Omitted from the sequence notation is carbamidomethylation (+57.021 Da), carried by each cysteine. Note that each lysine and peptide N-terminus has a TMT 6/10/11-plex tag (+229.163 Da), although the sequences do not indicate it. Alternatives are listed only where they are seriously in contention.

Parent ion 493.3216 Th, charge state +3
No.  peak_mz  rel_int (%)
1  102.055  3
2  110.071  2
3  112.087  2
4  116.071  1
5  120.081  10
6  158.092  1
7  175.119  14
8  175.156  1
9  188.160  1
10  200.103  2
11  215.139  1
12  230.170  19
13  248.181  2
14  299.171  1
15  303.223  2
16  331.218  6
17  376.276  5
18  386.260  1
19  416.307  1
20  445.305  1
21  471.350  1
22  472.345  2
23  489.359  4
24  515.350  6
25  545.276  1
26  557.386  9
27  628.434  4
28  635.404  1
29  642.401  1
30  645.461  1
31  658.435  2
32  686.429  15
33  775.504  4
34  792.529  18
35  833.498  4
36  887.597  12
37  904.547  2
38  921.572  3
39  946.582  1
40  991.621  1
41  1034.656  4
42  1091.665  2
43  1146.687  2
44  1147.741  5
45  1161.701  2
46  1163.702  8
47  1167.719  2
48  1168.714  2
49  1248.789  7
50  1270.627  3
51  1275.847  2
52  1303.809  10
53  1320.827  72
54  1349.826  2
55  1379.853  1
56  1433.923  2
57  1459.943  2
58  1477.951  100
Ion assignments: [(175.119, "y1+"), (645.461, "y3+"), (792.529, "y4+"), (921.572, "y5+"), (1034.656, "y6+"), (1147.741, "y7+"), (331.218, "b1+"), (557.386, "b3+"), (686.429, "b4+"), (833.498, "b5+"), (946.582, "b6+"), (158.092, "y1-NH3+"), (515.350, "y2-NH3+"), (628.434, "y3-NH3+"), (775.504, "y4-NH3+"), (904.547, "y5-NH3+"), (303.223, "a1+"), (416.307, "a2+"), (658.435, "a4+"), (1477.951, "parent+"), (102.055, "E immonium"), (112.087, "R-NH3 immonium"), (120.081, "F immonium"), (230.170, "intact tag")]
Shortlist:
1. TLLEFLKR | firm
Mass error: -0.3 ppm; Matched intensity: 60%; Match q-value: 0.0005

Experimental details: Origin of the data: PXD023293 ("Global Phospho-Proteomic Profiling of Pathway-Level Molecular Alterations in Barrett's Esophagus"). The material is from Homo sapiens. Sample details: material: esophageal biopsy; multiplexed: Barrett's esophagus, paired adjacent normal and non-Barrett's control biopsies. The peptides come from proteins digested with trypsin. Data were collected on Q Exactive HF-X. Fragment peaks have been charge-reduced to 1+ wherever their charge could be determined.